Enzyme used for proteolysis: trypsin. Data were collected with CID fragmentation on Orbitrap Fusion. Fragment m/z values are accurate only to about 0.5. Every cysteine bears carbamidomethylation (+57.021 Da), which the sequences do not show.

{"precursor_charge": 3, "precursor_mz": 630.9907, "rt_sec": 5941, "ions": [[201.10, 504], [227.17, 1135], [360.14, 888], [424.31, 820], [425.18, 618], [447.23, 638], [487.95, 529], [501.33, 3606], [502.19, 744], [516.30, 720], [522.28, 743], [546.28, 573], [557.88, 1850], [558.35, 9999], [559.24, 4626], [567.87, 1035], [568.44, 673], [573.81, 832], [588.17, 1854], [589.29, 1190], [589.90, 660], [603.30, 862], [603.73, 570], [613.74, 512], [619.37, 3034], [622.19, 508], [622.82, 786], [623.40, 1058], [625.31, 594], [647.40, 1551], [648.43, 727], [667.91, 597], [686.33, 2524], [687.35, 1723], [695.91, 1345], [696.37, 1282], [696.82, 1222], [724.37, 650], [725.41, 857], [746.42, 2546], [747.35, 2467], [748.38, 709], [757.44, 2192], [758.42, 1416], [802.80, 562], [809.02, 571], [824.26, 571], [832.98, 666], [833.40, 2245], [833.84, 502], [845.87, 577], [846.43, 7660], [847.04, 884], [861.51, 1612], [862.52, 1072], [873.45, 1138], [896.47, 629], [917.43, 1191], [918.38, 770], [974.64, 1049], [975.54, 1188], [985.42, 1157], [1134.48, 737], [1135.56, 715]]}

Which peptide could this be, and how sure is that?
* ILGYSLVDLCAQGPQEK - 99%

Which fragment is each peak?
m/z 227.17: b2
m/z 447.23: b4
m/z 487.95: b9++
m/z 501.33: y4
m/z 502.19: y4 isotope
m/z 558.35: y5
m/z 559.24: y5 isotope
m/z 567.87: b10++
m/z 603.30: b11++
m/z 619.37: a6
m/z 622.82: y11++
m/z 647.40: b6
m/z 648.43: b6 isotope
m/z 686.33: y6
m/z 695.91: b13++
m/z 746.42: b7
m/z 757.44: y7
m/z 833.40: y15++
m/z 861.51: b8
m/z 862.52: b8 isotope
m/z 917.43: y8
m/z 918.38: y8 isotope
m/z 974.64: b9
m/z 1134.48: b10